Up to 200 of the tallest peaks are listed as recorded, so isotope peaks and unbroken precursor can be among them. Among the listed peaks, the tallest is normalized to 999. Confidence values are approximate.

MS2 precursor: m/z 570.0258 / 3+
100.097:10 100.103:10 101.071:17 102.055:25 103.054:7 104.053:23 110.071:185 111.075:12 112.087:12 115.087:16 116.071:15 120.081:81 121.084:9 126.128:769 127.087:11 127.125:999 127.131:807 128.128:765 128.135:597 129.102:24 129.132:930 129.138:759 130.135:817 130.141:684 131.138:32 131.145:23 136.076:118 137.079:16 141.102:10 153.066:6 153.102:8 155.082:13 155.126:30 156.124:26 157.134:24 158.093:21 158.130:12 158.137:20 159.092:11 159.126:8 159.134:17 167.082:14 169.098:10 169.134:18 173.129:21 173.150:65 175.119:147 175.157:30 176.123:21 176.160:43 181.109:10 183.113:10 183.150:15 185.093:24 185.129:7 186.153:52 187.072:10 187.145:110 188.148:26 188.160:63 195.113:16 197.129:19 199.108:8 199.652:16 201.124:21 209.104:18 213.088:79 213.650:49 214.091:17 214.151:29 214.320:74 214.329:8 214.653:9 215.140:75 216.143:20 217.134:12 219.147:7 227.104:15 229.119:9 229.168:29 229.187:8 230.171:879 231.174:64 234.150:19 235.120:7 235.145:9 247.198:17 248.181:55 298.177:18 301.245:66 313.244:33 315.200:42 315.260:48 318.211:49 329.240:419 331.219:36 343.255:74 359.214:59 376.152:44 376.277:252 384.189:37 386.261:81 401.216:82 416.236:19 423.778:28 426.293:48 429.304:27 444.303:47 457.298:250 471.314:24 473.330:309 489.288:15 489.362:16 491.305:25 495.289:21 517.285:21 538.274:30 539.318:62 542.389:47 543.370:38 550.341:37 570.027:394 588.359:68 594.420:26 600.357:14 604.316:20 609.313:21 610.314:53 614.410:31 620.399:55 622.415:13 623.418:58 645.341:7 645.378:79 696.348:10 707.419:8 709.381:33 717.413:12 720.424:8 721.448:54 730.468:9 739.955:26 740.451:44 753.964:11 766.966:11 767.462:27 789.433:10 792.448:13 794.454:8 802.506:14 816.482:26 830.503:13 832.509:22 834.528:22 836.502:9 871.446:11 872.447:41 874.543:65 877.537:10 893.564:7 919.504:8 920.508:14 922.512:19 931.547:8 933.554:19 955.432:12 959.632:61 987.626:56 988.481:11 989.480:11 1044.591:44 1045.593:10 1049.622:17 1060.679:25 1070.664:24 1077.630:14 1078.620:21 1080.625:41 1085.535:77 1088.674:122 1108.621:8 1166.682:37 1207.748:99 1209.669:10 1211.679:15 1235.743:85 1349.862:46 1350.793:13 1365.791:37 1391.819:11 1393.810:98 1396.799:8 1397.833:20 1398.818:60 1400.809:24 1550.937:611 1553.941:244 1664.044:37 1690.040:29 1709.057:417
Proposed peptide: [TMT6plex]-EGTK[TMT6plex]ITFPK[TMT6plex] 99%
Formula: C71[13C]12H137N14[15N]3O20; Monoisotopic mass: 1707.0539 Da; Precursor error: +1.0 ppm; Cleavages seen: 8 of 8; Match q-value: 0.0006; Precursor neutral mass: 1707.056 Da; Order not shown by the fragments: none
Matched peaks: {"102.055": "imm E", "120.081": "imm F", "121.084": "imm F isotope", "126.128": "tag reporter", "127.125": "tag reporter", "127.131": "tag reporter", "128.128": "tag reporter", "128.135": "tag reporter", "129.132": "tag reporter", "129.138": "tag reporter", "130.135": "tag reporter", "130.141": "tag reporter", "131.138": "tag reporter", "131.145": "tag reporter", "230.171": "cleaved tag", "231.174": "cleaved tag isotope", "331.219": "a1", "359.214": "b1", "376.277": "y1", "416.236": "b2", "473.330": "y2", "489.288": "a3", "517.285": "b3", "570.027": "precursor+++", "620.399": "y3", "721.448": "y4", "834.528": "y5", "874.543": "b4", "959.632": "a5", "987.626": "b5", "1060.679": "a6", "1070.664": "b6-H2O", "1088.674": "b6", "1207.748": "a7", "1235.743": "b7", "1349.862": "y8"}

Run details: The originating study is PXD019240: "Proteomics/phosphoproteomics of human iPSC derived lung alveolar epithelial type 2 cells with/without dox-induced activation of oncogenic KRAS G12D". Organism of origin: Homo sapiens. Conditions of this sample: strain: iPSC line with NKX2-1 GFP and SFTPC tdTomato reporters; material: iPSC-derived alveolar epithelial type 2 cells; genotype: doxycycline-inducible KRAS G12D in AAVS1; extract: whole proteome; tmt mix: doxycycline vs vehicle. Proteins were subjected to digestion with trypsin. MS used: Q Exactive HF-X. These are deconvoluted peaks, so an ion of higher charge, the precursor included, can appear at its 1+ m/z.